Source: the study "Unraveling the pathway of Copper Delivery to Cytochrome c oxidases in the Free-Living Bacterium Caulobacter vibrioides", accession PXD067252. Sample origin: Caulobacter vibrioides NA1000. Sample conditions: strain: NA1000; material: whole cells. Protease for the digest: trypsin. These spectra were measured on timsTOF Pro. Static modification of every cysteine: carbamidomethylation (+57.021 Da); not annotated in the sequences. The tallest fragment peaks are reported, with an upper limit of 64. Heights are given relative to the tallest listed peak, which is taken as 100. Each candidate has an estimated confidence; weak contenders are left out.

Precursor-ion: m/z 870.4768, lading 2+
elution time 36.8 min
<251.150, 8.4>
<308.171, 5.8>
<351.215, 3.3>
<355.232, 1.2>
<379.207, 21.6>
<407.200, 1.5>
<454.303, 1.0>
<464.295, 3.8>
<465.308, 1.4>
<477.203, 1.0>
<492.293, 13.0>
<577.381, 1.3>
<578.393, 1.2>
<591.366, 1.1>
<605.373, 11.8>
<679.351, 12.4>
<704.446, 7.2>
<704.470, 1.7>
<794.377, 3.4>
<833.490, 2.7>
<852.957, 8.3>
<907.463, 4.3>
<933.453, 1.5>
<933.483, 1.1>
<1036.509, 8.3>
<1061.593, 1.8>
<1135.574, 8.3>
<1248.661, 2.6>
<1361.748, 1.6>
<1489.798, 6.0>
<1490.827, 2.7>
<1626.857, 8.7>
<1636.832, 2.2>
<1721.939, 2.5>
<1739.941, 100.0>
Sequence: LHGALLVELDGKDFGR
Estimated probability: 99%
Not ruled out: none found
Chemical formula: C78H126N22O23
Monoisotopic mass: 1738.9366 Da
Share of listed intensity explained: 90%
Bonds covered: 11 of 15
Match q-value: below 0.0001
Protein: Fumarylacetoacetase superfamily protein (CCNA_02614, A0A0H3CB03)
Position in protein: 214-229
Protein's organism: Caulobacter vibrioides
Precursor neutral mass: 1738.939 Da
Fragment matches: 679.351 is y6; 794.377 is y7; 907.463 is y8; 1036.509 is y9; 1135.574 is y10; 1248.661 is y11; 1489.798 is y14; 1626.857 is y15; 251.150 is b2; 308.171 is b3; 379.207 is b4; 492.293 is b5; 605.373 is b6; 704.446 is b7; 833.490 is b8; 1061.593 is b10; 1361.748 is b13; 477.203 is y4-NH3; 351.215 is a4; 464.295 is a5; 577.381 is a6; 1739.941 is parent; 355.232 is internal GALL